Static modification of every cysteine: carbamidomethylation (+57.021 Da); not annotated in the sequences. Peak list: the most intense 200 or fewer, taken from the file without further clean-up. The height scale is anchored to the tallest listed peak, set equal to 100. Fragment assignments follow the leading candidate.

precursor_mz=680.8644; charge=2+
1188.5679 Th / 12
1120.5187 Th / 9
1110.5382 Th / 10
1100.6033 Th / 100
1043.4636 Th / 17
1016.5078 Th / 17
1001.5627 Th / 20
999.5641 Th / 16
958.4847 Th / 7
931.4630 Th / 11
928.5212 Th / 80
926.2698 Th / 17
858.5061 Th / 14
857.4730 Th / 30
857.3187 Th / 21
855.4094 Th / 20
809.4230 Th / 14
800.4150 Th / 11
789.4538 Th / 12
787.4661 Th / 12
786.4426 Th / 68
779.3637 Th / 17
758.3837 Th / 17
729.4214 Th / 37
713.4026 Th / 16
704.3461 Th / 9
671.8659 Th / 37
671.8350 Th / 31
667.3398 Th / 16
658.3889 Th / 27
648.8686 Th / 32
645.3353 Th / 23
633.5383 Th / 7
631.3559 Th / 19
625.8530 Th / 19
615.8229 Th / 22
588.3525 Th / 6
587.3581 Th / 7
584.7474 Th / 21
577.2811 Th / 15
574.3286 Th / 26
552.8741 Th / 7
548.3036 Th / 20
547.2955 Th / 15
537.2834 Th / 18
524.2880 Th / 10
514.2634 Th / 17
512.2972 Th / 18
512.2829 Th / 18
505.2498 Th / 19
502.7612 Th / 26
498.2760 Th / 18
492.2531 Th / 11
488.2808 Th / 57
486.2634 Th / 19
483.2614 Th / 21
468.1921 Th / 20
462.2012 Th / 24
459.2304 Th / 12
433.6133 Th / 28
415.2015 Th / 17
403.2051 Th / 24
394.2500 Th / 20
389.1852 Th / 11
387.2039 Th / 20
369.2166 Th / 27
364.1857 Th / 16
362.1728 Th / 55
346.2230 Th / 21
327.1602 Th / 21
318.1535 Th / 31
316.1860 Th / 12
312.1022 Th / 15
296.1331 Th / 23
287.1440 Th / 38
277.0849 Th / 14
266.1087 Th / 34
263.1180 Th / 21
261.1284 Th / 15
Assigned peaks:
488.2808 y6
587.3581 y7
658.3889 y8
729.4214 y9
786.4426 y10
857.4730 y11
928.5212 y12
999.5641 y13
1100.6033 y14
261.1284 b2
362.1728 b3
415.2015 b4-H2O
648.8686 prec-CH4SO^2
671.8659 prec-H2O^2
Proposed sequence: LM[Oxidation]TAAAGAAVGGAGVK
Certainty: 0.99
Could also be: nothing close
Modifications: oxidation on M2
Calculated monoisotopic mass: 1359.7180 Da
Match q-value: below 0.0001
Protein: Uncharacterized protein (CCNA_03873, A0A0H3CDE0)
Residues: 68-83
Precursor neutral mass: 1359.714 Da
Residues the ladder does not order: L1-M2, G11-K16

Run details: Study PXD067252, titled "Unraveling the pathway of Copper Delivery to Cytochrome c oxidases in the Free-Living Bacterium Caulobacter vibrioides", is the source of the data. Species sampled: Caulobacter vibrioides NA1000. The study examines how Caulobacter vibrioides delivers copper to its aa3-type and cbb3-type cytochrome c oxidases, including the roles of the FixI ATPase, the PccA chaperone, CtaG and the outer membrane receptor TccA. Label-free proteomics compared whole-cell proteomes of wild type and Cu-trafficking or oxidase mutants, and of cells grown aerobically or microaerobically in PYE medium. Sample conditions: strain: NA1000; material: whole cells. The enzyme used for digestion was trypsin. Instrument = timsTOF Pro.